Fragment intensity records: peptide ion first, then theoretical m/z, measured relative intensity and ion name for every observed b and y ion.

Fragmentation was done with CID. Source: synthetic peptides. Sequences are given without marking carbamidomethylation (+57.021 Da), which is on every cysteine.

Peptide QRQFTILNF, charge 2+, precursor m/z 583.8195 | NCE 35
[166.086, 10] y1+
[280.129, 500] y2+
[280.651, 50] b4++
[285.167, 40] b2+
[387.716, 70] b6++
[393.213, 370] y3+
[413.226, 60] b3+
[444.259, 170] b7++
[501.280, 830] b8++
[506.297, 140] y4+
[519.790, 10] y8++
[560.294, 160] b4+
[607.345, 80] y5+
[661.342, 240] b5+
[754.413, 30] y6+
[774.426, 860] b6+
[882.472, 50] y7+
[887.510, 1000] b7+
[1001.553, 70] b8+

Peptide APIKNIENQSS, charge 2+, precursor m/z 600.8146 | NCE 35
[193.082, 68] y2+
[282.181, 114] b3+
[321.140, 80] y3+
[383.727, 23] b7++
[410.276, 114] b4+
[435.183, 227] y4+
[440.748, 182] b8++
[460.228, 11] y8++
[504.777, 352] b9++
[516.770, 125] y9++
[524.319, 68] b5+
[548.293, 1000] b10++
[564.226, 159] y5+
[565.296, 330] y10++
[637.403, 398] b6+
[677.310, 45] y6+
[766.446, 580] b7+
[791.353, 102] y7+
[880.489, 273] b8+
[919.448, 193] y8+
[1008.547, 318] b9+
[1032.532, 45] y9+

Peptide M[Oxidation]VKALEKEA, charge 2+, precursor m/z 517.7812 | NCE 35
[219.098, 119] y2+
[330.682, 30] y6++
[347.193, 90] y3+
[408.736, 119] b7++
[444.263, 15] y8++
[446.243, 90] b4+
[473.257, 1000] b8++
[476.235, 149] y4+
[559.327, 75] b5+
[589.319, 90] y5+
[660.356, 15] y6+
[688.370, 209] b6+
[816.465, 537] b7+

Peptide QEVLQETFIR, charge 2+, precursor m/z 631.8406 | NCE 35
[258.108, 125] b2+
[288.203, 125] y2+
[357.177, 125] b3+
[435.271, 375] y3+
[453.756, 438] y7++
[470.261, 125] b4+
[503.290, 125] y8++
[536.319, 438] y4+
[665.362, 1000] y5+
[793.420, 875] y6+
[906.504, 438] y7+
[1005.573, 312] y8+
[1088.562, 62] b9+

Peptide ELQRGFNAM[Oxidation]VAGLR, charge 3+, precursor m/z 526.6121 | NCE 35
[175.119, 30] y1+
[243.134, 20] b2+
[258.169, 40] y5++
[288.203, 30] y2+
[331.686, 170] y6++
[345.224, 370] y3+
[366.195, 20] b6++
[367.205, 260] y7++
[371.193, 20] b3+
[416.262, 870] y4+
[423.217, 30] b7++
[424.226, 150] y8++
[458.735, 150] b8++
[497.761, 40] y9++
[515.330, 1000] y5+
[532.253, 60] b9++
[581.787, 230] b10++
[584.315, 20] b5+
[604.322, 80] y11++
[617.306, 140] b11++
[645.817, 20] b12++
[662.365, 330] y6+
[668.351, 280] y12++
[702.359, 40] b13++
[724.893, 20] y13++
[731.383, 40] b6+
[733.403, 140] y7+
[845.426, 30] b7+
[847.445, 130] y8+
[916.464, 20] b8+

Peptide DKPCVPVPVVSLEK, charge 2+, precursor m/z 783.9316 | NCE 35
[476.271, 30] y4+
[575.340, 20] y5+
[600.281, 130] b5+
[662.371, 910] y12++
[726.418, 210] y13++
[771.461, 120] y7+
[796.402, 30] b7+
[870.529, 10] y8+
[967.582, 1000] y9+
[992.523, 10] b9+
[1066.651, 140] y10+
[1091.592, 30] b10+
[1226.681, 30] y11+
[1291.708, 20] b12+
[1323.734, 220] y12+
[1420.750, 30] b13+

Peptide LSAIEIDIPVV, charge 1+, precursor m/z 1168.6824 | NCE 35
[427.292, 10] y4+
[514.287, 70] b5+
[627.371, 110] b6+
[655.403, 20] y6+
[742.398, 480] b7+
[784.445, 30] y7+
[855.482, 1000] b8+
[952.535, 20] b9+
[968.566, 20] y9+
[1051.603, 180] b10+
[1055.598, 30] y10+